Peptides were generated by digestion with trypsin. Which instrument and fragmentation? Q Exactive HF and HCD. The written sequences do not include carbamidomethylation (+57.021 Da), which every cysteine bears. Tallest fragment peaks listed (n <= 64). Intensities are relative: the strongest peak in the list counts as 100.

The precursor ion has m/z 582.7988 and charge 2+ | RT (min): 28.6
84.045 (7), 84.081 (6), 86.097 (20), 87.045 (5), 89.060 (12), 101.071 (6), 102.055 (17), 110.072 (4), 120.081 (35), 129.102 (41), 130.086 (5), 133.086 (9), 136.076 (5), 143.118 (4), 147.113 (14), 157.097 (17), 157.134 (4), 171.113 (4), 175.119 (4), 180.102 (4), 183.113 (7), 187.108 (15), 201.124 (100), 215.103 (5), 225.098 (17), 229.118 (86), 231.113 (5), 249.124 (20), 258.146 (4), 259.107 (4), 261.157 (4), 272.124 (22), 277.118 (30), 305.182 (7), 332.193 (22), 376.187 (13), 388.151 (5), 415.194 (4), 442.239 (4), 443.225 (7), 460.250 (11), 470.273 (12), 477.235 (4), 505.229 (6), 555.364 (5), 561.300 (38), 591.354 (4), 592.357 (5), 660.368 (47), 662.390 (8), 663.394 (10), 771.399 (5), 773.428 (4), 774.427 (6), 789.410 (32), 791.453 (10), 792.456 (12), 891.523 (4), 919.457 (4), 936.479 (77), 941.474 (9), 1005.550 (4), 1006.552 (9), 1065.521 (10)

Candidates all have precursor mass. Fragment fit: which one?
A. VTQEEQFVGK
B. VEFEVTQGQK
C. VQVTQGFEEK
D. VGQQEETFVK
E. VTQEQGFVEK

The peptide is VEFEVTQGQK (B).

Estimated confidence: secure
Assigned peaks:
ion	m/z
y1	147.113
y3	332.193
y4	460.250
y5	561.300
y6	660.368
y7	789.410
y8	936.479
y9	1065.521
b2	229.118
b3	376.187
b4	505.229
y1-H2O	129.102
y1-NH3	130.086
y2-NH3	258.146
y4-H2O	442.239
y4-NH3	443.225
y7-H2O	771.399
y8-NH3	919.457
a2	201.124
a4	477.235
int EF-CO	249.124
int EF-H2O	259.107
int EF	277.118
int TQGQ	415.194
immonium E-H2O	84.045
immonium K-NH3	84.081
immonium Q	101.071
immonium E	102.055
immonium F	120.081